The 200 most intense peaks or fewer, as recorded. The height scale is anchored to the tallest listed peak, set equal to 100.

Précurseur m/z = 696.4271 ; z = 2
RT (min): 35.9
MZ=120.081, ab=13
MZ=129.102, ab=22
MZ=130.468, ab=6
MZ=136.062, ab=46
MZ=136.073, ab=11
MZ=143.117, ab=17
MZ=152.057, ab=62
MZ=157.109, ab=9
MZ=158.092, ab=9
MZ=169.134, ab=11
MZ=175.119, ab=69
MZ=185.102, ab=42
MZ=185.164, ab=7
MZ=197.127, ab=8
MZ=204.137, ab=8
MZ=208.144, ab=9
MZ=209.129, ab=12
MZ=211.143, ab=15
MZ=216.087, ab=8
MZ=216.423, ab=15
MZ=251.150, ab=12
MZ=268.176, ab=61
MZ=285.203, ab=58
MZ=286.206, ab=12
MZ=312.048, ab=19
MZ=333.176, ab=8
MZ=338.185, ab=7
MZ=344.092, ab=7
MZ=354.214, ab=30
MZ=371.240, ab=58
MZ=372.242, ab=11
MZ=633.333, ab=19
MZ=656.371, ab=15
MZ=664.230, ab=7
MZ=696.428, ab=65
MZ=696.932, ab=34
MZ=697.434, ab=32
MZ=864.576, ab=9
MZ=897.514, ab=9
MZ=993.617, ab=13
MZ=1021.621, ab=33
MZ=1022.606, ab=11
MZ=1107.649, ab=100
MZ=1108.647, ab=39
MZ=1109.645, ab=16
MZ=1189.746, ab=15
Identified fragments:
y1-H2O	157.109
y1-NH3	158.092
internal PV-CO	169.134
y1	175.119
internal PV	197.127
internal PL	211.143
b2-NH3	268.176
b2	285.203
b2 isotope	286.206
y3-NH3	354.214
y3	371.240
y3 isotope	372.242
y6	656.371
p^2	696.428
p^2 isotope	696.932
p^2 2nd isotope	697.434
y8	897.514
a9	993.617
b9	1021.621
y10	1107.649
y10 isotope	1108.647
y10 2nd isotope	1109.645
What it could be:
* KRPLLQGVEPVR	90%
Modified residues: none
Monoisotopic mass: 1390.8409 Da
Intensity explained: 64%
Bonds covered: 5 of 11
Observed mass: 1390.840 Da

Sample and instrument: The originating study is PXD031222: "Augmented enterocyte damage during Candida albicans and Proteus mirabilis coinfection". The study's record names Candida albicans and Proteus mirabilis HI4320. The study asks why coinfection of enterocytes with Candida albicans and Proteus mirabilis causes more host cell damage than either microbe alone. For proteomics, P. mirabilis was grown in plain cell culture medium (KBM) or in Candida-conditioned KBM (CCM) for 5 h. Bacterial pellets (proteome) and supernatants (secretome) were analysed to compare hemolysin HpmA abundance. Digestion protease: trypsin. Source instrument: Q Exactive HF.